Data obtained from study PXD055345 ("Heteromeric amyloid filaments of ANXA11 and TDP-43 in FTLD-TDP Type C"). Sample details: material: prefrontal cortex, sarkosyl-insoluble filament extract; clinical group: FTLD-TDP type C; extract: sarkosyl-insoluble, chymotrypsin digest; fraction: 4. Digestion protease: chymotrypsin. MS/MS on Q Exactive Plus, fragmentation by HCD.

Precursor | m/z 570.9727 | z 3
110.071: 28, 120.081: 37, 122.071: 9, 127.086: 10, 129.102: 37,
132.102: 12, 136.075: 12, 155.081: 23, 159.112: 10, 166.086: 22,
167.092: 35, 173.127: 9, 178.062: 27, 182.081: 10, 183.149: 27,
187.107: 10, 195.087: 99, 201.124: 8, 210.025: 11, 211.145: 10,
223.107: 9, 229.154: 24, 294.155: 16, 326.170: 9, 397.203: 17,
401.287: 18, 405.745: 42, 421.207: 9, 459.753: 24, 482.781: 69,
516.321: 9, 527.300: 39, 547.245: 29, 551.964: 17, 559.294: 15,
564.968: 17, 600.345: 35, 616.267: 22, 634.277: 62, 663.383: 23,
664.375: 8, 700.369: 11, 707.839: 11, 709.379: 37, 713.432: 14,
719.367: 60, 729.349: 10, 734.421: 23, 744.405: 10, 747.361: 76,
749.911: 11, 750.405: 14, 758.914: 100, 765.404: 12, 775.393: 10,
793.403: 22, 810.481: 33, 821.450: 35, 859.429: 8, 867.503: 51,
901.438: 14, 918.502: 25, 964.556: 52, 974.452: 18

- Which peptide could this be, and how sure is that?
  GHVQRGGTPSAFDRIL
Est. probability: 0.99

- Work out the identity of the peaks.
  * 132.10 = y1 +L
* 401.29 = y3 +RI
* 663.38 = y5 +FD
* 734.42 = y6 +A
* 821.45 = y7 +S
* 918.50 = y8 +P
* 459.75 = y8²⁺
* 709.38 = y13²⁺
* 758.91 = y14²⁺ +V
* 551.96 = y15³⁺ +H
* 195.09 = b2 +GH
* 294.16 = b3 +V
* 793.40 = b8
* 397.20 = b8²⁺
* 700.37 = y13-H2O²⁺
* 749.91 = y14-H2O²⁺
* 750.41 = y14-NH3²⁺
* 775.39 = b8-H2O
* 167.09 = a2
* 564.97 = precursor-H2O³⁺
* 110.07 = immonium H
* 120.08 = immonium F